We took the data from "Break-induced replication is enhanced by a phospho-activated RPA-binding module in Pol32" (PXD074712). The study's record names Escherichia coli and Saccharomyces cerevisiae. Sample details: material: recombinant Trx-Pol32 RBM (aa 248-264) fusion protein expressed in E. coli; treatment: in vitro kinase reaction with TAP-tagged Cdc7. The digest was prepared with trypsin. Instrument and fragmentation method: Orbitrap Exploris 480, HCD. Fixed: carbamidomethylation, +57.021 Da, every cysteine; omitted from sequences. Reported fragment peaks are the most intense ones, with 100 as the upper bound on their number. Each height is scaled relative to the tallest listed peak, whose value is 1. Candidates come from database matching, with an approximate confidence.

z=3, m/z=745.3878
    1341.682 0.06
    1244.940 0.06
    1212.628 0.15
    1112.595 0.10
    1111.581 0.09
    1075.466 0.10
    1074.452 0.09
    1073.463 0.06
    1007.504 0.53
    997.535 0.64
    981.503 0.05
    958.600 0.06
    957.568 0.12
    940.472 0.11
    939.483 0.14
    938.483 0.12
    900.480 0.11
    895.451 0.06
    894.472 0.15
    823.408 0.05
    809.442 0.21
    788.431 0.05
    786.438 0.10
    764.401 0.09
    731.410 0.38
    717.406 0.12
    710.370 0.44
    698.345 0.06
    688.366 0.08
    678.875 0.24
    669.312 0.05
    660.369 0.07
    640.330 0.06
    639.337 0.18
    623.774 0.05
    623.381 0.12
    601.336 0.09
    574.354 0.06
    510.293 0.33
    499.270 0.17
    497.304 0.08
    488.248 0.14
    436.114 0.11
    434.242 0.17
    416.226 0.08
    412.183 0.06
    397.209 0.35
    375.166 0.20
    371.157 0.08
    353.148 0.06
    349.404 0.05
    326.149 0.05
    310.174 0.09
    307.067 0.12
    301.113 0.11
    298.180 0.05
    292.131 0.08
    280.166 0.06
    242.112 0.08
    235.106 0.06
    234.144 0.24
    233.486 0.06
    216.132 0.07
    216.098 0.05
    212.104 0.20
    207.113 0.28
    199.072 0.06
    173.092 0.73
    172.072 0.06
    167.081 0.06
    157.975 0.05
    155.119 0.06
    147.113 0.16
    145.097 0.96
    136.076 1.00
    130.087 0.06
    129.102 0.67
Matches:
  AYKAPSLYQTNPNYILYSK	high, 99%
Monoisotopic mass: 2233.1419 Da | Precursor mass error: -0.2 ppm | Explained intensity: 47% | Bond coverage: 14 of 18 | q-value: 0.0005 | From protein: Ferrienterobactin receptor (fepA, P05825) | Residues the ladder does not order: A1-Y2, K3-A4, P5-L7
Labelled peaks:
y1-H2O+	129.102
y1-NH3+	130.087
immonium Y	136.076
y1+	147.113
a2+	207.113
y2-H2O+	216.132
y2+	234.144
b2+	235.106
internal NPN	326.149
internal PNY	375.166
y3+	397.209
b4-H2O+	416.226
b4+	434.242
internal PNYI	488.248
y8++	499.270
y4+	510.293
internal PNYIL	601.336
y5+	623.381
b7+	731.410
internal PNYILY	764.401
y6+	786.438
b8+	894.472
y7+	900.480
y8+	997.535
y9+	1111.581
y10+	1212.628